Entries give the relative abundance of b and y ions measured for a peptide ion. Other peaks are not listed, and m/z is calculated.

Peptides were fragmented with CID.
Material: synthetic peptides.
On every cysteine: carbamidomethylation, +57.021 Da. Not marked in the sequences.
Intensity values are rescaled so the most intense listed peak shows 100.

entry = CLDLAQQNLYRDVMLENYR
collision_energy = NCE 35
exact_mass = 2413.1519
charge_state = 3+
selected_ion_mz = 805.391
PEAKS
1. 274.122, 5 <b2>
2. 338.182, 2 <y2>
3. 389.149, 15 <b3>
4. 413.200, 1 <y6(2+)>
5. 452.225, 6 <y3>
6. 502.233, 4 <b4>
7. 573.270, 7 <b5>
8. 581.268, 15 <y4>
9. 598.298, 9 <y9(2+)>
10. 679.830, 10 <y10(2+)>
11. 688.343, 6 <b11(2+)>
12. 694.352, 22 <y5>
13. 701.329, 5 <b6>
14. 736.372, 6 <y11(2+)>
15. 745.856, 22 <b12(2+)>
16. 793.393, 13 <y12(2+)>
17. 795.391, 19 <b13(2+)>
18. 825.392, 37 <y6>
19. 829.387, 3 <b7>
20. 857.422, 18 <y13(2+)>
21. 860.911, 11 <b14(2+)>
22. 917.453, 10 <b15(2+)>
23. 921.452, 43 <y14(2+)>
24. 924.461, 4 <y7>
25. 943.430, 2 <b8>
26. 956.970, 66 <y15(2+)>
27. 981.974, 6 <b16(2+)>
28. 1013.512, 16 <y16(2+)>
29. 1039.488, 13 <y8>
30. 1056.514, 2 <b9>
31. 1071.026, 100 <y17(2+)>
32. 1120.527, 4 <b18(2+)>
33. 1127.568, 2 <y18(2+)>
34. 1219.578, 3 <b10>
35. 1589.774, 1 <b13>
$$$$

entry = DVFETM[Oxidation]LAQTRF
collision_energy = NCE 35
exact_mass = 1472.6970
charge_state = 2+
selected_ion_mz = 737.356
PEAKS
1. 322.187, 17 <y2>
2. 362.171, 3 <b3>
3. 368.211, 2 <y6(2+)>
4. 423.235, 36 <y3>
5. 491.214, 7 <b4>
6. 492.253, 4 <y8(2+)>
7. 551.294, 43 <y4>
8. 556.774, 9 <y9(2+)>
9. 592.261, 8 <b5>
10. 622.331, 32 <y5>
11. 630.308, 43 <y10(2+)>
12. 654.816, 100 <b11(2+)>
13. 679.842, 3 <y11(2+)>
14. 852.381, 22 <b7>
15. 882.450, 10 <y7>
16. 923.418, 52 <b8>
17. 983.498, 18 <y8>
18. 1051.476, 43 <b9>
19. 1112.541, 10 <y9>
20. 1152.524, 23 <b10>
21. 1259.609, 3 <y10>
$$$$

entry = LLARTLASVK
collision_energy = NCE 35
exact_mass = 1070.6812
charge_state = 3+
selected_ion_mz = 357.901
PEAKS
1. 227.175, 13 <b2>
2. 227.660, 1 <b4(2+)>
3. 334.726, 3 <b6(2+)>
4. 387.745, 1 <y7(2+)>
5. 404.250, 5 <y4>
6. 423.264, 100 <y8(2+)>
7. 479.806, 36 <y9(2+)>
$$$$

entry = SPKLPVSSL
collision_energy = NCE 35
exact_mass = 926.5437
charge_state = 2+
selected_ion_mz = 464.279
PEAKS
1. 185.092, 6 <b2>
2. 219.134, 57 <y2>
3. 306.166, 40 <y3>
4. 313.187, 11 <b3>
5. 355.216, 3 <b7(2+)>
6. 372.237, 3 <y7(2+)>
7. 398.732, 74 <b8(2+)>
8. 420.763, 11 <y8(2+)>
9. 426.271, 34 <b4>
10. 502.287, 29 <y5>
11. 523.324, 3 <b5>
12. 615.371, 17 <y6>
13. 622.392, 100 <b6>
14. 709.424, 86 <b7>
15. 743.466, 14 <y7>
16. 796.456, 54 <b8>
$$$$

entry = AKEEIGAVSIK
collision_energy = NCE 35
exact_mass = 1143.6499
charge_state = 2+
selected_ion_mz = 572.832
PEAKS
1. 200.139, 14 <b2>
2. 260.197, 3 <y2>
3. 286.158, 2 <b5(2+)>
4. 329.182, 11 <b3>
5. 347.229, 13 <y3>
6. 446.297, 6 <y4>
7. 458.225, 8 <b4>
8. 517.334, 5 <y5>
9. 537.314, 23 <y10(2+)>
10. 628.330, 2 <b6>
11. 687.440, 26 <y7>
12. 699.367, 3 <b7>
13. 798.436, 13 <b8>
14. 816.483, 33 <y8>
15. 885.468, 4 <b9>
16. 945.525, 100 <y9>
17. 998.552, 8 <b10>
$$$$

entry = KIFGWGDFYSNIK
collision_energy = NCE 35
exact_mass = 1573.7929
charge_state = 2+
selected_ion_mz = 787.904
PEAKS
1. 242.186, 5 <b2>
2. 260.197, 3 <y2>
3. 374.240, 6 <y3>
4. 389.255, 6 <b3>
5. 443.719, 1 <y7(2+)>
6. 446.276, 5 <b4>
7. 461.272, 12 <y4>
8. 476.240, 3 <b8(2+)>
9. 557.771, 4 <b9(2+)>
10. 565.269, 4 <y9(2+)>
11. 593.780, 2 <y10(2+)>
12. 601.287, 3 <b10(2+)>
13. 624.335, 15 <y5>
14. 632.355, 29 <b5>
15. 658.309, 6 <b11(2+)>
16. 667.314, 12 <y11(2+)>
17. 689.377, 5 <b6>
18. 714.851, 14 <b12(2+)>
19. 723.856, 16 <y12(2+)>
20. 771.404, 52 <y6>
21. 804.404, 25 <b7>
22. 886.430, 17 <y7>
23. 943.452, 86 <y8>
24. 951.472, 7 <b8>
25. 1114.536, 12 <b9>
26. 1129.531, 27 <y9>
27. 1186.553, 56 <y10>
28. 1201.568, 8 <b10>
29. 1315.611, 22 <b11>
30. 1333.621, 100 <y11>
31. 1428.695, 17 <b12>
32. 1446.705, 27 <y12>
$$$$

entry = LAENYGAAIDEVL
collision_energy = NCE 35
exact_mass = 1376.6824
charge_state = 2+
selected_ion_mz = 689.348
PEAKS
1. 231.170, 11 <y2>
2. 314.171, 8 <b3>
3. 360.213, 5 <y3>
4. 428.214, 15 <b4>
5. 475.240, 45 <y4>
6. 588.324, 44 <y5>
7. 591.277, 47 <b5>
8. 648.299, 15 <b6>
9. 659.361, 100 <y6>
10. 719.336, 52 <b7>
11. 730.398, 8 <y7>
12. 787.420, 63 <y8>
13. 790.373, 35 <b8>
14. 903.457, 95 <b9>
15. 950.483, 19 <y9>
16. 1018.484, 10 <b10>
17. 1064.526, 18 <y10>
18. 1147.527, 69 <b11>
19. 1246.595, 18 <b12>
$$$$

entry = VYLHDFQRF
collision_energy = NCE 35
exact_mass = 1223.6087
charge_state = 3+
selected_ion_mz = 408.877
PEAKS
1. 166.086, 2 <y1>
2. 263.139, 12 <b2>
3. 314.658, 2 <b5(2+)>
4. 356.674, 1 <y5(2+)>
5. 425.204, 9 <y6(2+)>
6. 450.246, 3 <y3>
7. 481.746, 100 <y7(2+)>
8. 530.272, 2 <b8(2+)>
9. 563.277, 60 <y8(2+)>
10. 597.314, 2 <y4>
11. 712.341, 4 <y5>
$$$$

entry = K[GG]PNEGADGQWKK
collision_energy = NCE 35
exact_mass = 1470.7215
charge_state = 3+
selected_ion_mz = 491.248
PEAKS
1. 147.113, 4 <y1>
2. 170.603, 2 <b2(2+)>
3. 275.208, 5 <y2>
4. 292.145, 2 <b4(2+)>
5. 295.176, 2 <y4(2+)>
6. 320.656, 4 <b5(2+)>
7. 323.687, 100 <y5(2+)>
8. 340.198, 10 <b2>
9. 356.175, 4 <b6(2+)>
10. 381.201, 23 <y6(2+)>
11. 413.688, 26 <b7(2+)>
12. 416.719, 8 <y7(2+)>
13. 442.199, 10 <b8(2+)>
14. 445.230, 36 <y8(2+)>
15. 461.287, 33 <y3>
16. 506.228, 2 <b9(2+)>
17. 509.751, 6 <y9(2+)>
18. 566.773, 17 <y10(2+)>
19. 583.283, 20 <b4>
20. 589.346, 4 <y4>
21. 599.268, 7 <b10(2+)>
22. 615.299, 80 <y11(2+)>
23. 640.305, 15 <b5>
24. 646.367, 23 <y5>
25. 663.315, 6 <b11(2+)>
26. 711.342, 16 <b6>
27. 761.394, 22 <y6>
28. 826.369, 28 <b7>
29. 832.431, 4 <y7>
30. 889.453, 3 <y8>
31. 1011.449, 4 <b9>
32. 1018.495, 1 <y9>
33. 1197.528, 3 <b10>
$$$$

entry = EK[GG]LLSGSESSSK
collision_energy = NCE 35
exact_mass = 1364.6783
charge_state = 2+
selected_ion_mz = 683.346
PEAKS
1. 234.145, 3 <y2>
2. 321.177, 4 <y3>
3. 341.156, 3 <y7(2+)>
4. 371.708, 2 <b6(2+)>
5. 372.188, 14 <b2>
6. 408.209, 18 <y4>
7. 415.224, 1 <b7(2+)>
8. 441.214, 2 <y9(2+)>
9. 479.746, 2 <b8(2+)>
10. 485.272, 16 <b3>
11. 523.262, 2 <b9(2+)>
12. 537.251, 8 <y5>
13. 566.778, 1 <b10(2+)>
14. 598.356, 9 <b4>
15. 610.294, 5 <b11(2+)>
16. 618.825, 22 <y11(2+)>
17. 624.284, 11 <y6>
18. 742.409, 2 <b6>
19. 768.337, 100 <y8>
20. 829.441, 1 <b7>
21. 881.421, 66 <y9>
22. 958.484, 3 <b8>
23. 994.505, 56 <y10>
24. 1045.516, 2 <b9>
25. 1132.548, 2 <b10>
26. 1219.580, 4 <b11>
$$$$

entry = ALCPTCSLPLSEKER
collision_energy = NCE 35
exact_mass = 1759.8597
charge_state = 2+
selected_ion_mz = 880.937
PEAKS
1. 304.162, 2 <y2>
2. 345.159, 7 <b3>
3. 432.257, 7 <y3>
4. 543.260, 2 <b5>
5. 561.299, 4 <y4>
6. 609.811, 6 <y10(2+)>
7. 648.331, 11 <y5>
8. 660.335, 8 <y11(2+)>
9. 703.290, 2 <b6>
10. 708.861, 85 <y12(2+)>
11. 761.415, 3 <y6>
12. 788.877, 100 <y13(2+)>
13. 790.322, 6 <b7>
14. 845.419, 5 <y14(2+)>
15. 858.468, 100 <y7>
16. 903.406, 5 <b8>
17. 971.552, 16 <y8>
18. 1058.584, 23 <y9>
19. 1113.543, 2 <b10>
20. 1200.575, 1 <b11>
21. 1218.615, 12 <y10>
22. 1319.662, 5 <y11>
23. 1329.618, 2 <b12>
24. 1416.715, 53 <y12>
25. 1576.746, 2 <y13>
26. 1586.755, 3 <b14>
$$$$

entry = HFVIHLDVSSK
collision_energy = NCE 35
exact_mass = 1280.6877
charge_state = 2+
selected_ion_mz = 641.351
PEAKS
1. 234.145, 5 <y2>
2. 268.140, 4 <y5(2+)>
3. 285.135, 47 <b2>
4. 317.677, 2 <b5(2+)>
5. 321.177, 10 <y3>
6. 384.203, 16 <b3>
7. 393.211, 2 <y7(2+)>
8. 420.245, 33 <y4>
9. 431.732, 7 <b7(2+)>
10. 449.753, 5 <y8(2+)>
11. 481.266, 7 <b8(2+)>
12. 497.287, 23 <b4>
13. 499.287, 7 <y9(2+)>
14. 524.782, 17 <b9(2+)>
15. 535.272, 25 <y5>
16. 568.298, 4 <b10(2+)>
17. 572.822, 74 <y10(2+)>
18. 634.346, 21 <b5>
19. 648.356, 13 <y6>
20. 747.430, 10 <b6>
21. 785.415, 47 <y7>
22. 862.457, 40 <b7>
23. 898.499, 53 <y8>
24. 961.525, 10 <b8>
25. 997.568, 100 <y9>
26. 1048.557, 6 <b9>
27. 1135.589, 13 <b10>
28. 1144.636, 18 <y10>
$$$$

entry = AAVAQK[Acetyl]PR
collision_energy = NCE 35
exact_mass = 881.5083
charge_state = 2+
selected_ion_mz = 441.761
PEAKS
1. 143.081, 5 <b2>
2. 175.119, 5 <y1>
3. 242.150, 29 <b3>
4. 272.172, 35 <y2>
5. 285.672, 13 <y4(2+)>
6. 313.187, 25 <b4>
7. 321.190, 9 <y5(2+)>
8. 370.724, 100 <y6(2+)>
9. 406.243, 7 <y7(2+)>
10. 570.336, 54 <y4>
11. 611.351, 22 <b6>
12. 641.373, 66 <y5>
13. 740.441, 12 <y6>
$$$$